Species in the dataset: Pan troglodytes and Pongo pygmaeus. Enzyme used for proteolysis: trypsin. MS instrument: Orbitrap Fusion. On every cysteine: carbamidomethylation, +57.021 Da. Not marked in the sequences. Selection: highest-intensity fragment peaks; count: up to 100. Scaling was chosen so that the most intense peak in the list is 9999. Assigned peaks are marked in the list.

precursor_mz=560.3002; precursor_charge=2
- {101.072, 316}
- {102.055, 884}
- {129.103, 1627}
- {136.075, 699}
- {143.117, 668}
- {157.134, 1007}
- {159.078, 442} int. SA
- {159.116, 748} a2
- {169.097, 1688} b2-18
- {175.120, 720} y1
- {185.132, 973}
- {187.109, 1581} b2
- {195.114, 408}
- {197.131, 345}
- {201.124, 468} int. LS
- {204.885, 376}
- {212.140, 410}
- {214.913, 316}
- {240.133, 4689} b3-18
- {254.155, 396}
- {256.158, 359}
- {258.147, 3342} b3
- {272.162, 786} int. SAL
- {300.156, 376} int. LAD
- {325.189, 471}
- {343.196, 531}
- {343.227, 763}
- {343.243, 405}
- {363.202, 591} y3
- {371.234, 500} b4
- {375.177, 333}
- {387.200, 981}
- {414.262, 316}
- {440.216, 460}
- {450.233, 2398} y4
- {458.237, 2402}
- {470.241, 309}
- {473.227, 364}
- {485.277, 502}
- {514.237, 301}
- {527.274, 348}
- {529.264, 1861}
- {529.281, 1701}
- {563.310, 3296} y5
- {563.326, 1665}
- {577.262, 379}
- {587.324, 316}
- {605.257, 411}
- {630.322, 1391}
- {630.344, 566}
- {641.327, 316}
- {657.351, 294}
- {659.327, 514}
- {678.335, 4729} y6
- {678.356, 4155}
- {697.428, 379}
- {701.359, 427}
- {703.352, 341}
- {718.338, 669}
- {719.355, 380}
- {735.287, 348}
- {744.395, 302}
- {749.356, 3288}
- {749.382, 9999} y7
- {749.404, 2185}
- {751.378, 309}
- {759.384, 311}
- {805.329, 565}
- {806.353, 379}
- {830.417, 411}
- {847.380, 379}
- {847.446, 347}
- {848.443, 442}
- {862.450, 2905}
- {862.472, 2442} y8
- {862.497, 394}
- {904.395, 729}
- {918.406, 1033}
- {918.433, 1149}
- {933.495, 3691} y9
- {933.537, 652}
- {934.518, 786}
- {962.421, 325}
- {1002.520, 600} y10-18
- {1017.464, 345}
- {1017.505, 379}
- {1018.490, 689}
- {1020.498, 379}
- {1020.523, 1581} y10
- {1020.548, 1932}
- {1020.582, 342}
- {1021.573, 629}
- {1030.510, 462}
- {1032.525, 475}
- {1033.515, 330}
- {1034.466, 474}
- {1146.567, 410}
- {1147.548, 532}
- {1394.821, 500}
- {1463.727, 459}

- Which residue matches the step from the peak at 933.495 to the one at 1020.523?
  With a residue mass of 87.032, serine (S) matches the gap of 87.028.

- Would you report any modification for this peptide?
  Negative.

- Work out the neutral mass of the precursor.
  First m/z − 1.00728, then × 2: 1118.586 Da.

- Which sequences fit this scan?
  VSALADLSSTR, high

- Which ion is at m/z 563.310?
  m/z 563.310 represents y5, namely the last 5 residues (LSSTR), charge 1+.

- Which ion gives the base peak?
  The signal at m/z 749.382 is annotated y7: the last 7 residues (ADLSSTR), charge 1+.